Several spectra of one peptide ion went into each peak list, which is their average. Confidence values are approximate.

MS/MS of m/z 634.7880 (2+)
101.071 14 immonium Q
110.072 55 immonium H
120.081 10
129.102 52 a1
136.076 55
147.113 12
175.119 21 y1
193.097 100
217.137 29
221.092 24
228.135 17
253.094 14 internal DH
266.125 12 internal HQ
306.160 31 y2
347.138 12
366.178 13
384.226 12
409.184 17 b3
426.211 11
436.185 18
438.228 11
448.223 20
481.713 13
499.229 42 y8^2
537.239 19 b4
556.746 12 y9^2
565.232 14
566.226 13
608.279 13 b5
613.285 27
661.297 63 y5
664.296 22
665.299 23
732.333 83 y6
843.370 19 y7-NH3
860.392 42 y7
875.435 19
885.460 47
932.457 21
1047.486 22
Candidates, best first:
1. (carb)-LDHQAPEEMR: 0.99
Modified residues: carbamylation on the N-terminus
Calculated monoisotopic mass: 1267.5615 Da
Protein: Xaa-Pro dipeptidase (pepQ, P21165)
Protein's organism: Escherichia coli

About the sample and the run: Organism(s): Escherichia coli. Fragmentation was carried out by HCD.